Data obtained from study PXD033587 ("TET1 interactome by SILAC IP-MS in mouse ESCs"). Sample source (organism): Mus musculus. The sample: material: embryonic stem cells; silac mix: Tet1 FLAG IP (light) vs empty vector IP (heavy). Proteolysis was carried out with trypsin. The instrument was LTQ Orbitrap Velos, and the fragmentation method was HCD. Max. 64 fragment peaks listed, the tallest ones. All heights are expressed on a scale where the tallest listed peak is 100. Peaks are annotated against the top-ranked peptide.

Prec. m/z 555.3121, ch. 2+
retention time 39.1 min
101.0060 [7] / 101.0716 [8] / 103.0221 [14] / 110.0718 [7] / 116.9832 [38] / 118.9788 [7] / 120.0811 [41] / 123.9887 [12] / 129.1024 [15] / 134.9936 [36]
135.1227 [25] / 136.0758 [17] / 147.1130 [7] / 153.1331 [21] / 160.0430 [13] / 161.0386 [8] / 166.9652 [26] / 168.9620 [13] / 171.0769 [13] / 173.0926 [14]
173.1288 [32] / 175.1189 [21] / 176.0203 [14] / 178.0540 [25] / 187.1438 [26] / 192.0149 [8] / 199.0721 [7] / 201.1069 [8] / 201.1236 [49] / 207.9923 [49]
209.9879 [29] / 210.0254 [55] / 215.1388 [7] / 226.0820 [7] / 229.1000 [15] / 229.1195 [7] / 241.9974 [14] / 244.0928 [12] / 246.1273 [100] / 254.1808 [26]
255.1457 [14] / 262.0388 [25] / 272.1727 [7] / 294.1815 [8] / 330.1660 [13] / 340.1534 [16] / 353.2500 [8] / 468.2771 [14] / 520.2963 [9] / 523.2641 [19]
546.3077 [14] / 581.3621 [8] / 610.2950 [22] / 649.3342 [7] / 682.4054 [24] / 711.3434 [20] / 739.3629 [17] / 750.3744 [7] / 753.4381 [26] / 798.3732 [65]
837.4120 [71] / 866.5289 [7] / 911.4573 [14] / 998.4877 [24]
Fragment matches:
y1 +K(+6.02) 153.1331
y2 +T 254.1808
y3 +V 353.2500
y4 +D 468.2771
y5 +L 581.3621
y6 +T 682.4054
y7 +A 753.4381
y8 +L 866.5289
b2 +QD 244.0928
y1-H2O 135.1227
b2-H2O 226.0820
b3-NH3 340.1534
b7-H2O 739.3629
a1 101.0716
precursor-H2O²⁺ 546.3077
Peptide call: QDLATLDVTK(+6.02) (confidence 99%)
Modifications: a heavy SILAC label on K10
Molecular formula: C41[13C]6H82N12O18
Calculated mass: 1108.6071 Da
Error: +2.3 ppm
Intensity explained: 18%
Backbone bonds with an ion: 8 of 9
Observed mass: 1108.610 Da
Order taken from the database: Q1-D2